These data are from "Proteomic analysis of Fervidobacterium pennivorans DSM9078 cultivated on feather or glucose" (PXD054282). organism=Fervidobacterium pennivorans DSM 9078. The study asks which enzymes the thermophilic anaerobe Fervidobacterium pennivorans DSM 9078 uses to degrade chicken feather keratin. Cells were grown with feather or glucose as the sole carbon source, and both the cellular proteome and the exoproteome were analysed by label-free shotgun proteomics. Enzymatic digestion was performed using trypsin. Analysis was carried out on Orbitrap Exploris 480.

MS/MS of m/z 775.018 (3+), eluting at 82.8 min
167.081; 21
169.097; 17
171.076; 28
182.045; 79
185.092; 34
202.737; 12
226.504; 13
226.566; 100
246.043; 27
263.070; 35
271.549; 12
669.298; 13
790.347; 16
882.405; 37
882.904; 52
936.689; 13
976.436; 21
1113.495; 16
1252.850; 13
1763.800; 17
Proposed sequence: DM(ox)PSIPAFYTAHWYEYSTK 90%
PTMs: oxidation on M2
Theoretical neutral mass: 2322.0303 Da
Intensity explained: 31%
Backbone bonds with an ion: 4 of 18
Organism: Fervidobacterium pennivorans
Precursor neutral mass: 2322.032 Da
Residues the ladder does not order: D1-M2, P3-I5, P6-A11, W13-K19
Peak assignments:
882.904 y14^2+ isotope
882.405 y14^2+
263.070 b2
976.436 y7
1763.800 y14
1113.495 y8